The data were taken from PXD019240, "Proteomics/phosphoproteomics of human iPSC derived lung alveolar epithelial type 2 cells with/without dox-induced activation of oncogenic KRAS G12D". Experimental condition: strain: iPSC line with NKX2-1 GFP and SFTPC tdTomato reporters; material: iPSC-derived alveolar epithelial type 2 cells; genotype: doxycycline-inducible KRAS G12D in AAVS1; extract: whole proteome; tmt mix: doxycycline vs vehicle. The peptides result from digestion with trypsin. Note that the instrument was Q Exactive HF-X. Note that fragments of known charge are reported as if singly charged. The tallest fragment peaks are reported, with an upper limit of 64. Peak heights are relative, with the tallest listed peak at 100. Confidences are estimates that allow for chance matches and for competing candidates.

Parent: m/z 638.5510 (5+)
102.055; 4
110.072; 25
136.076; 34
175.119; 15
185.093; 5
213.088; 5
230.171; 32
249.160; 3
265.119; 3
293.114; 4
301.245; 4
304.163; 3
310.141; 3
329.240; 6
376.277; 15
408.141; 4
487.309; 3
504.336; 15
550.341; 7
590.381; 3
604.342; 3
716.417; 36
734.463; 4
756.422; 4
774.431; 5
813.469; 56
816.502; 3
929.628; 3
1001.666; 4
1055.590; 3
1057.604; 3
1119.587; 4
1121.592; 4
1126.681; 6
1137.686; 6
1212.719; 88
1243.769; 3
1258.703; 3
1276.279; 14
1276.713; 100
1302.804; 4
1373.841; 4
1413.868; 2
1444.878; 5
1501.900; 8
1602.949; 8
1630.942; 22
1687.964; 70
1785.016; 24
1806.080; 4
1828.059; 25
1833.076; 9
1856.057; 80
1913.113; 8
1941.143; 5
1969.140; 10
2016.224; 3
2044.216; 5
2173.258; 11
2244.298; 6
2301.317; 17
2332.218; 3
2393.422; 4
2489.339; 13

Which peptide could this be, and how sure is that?
#1 [+229.1629]-K[+229.1629]NDK[+229.1629]EAAGEGPALYEDPPDQK[+229.1629]	99%

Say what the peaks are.
102.06 = E immonium, 136.08 = Y immonium, 185.09 = int. DP-CO, 213.09 = int. DP, 230.17 = cleaved tag, 265.12 = int. YE-CO, 293.11 = int. YE, 310.14 = int. DPP, 376.28 = y1, 408.14 = int. YED, 487.31 = y2-NH3, 504.34 = y2, 716.42 = y4, 813.47 = y5, 816.50 = b3, 1057.60 = b14-H2O++, 1302.80 = b5, 1373.84 = b6, 1444.88 = b7, 1501.90 = b8, 1602.95 = a9, 1630.94 = b9, 1687.96 = b10, 1785.02 = b11, 1828.06 = a12, 1856.06 = b12, 1941.14 = a13, 1969.14 = b13

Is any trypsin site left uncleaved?
2 left uncut: after K1 and K4.

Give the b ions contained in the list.
b3, b5, b6, b7, b8, b9, b10, b11, b12 and b13.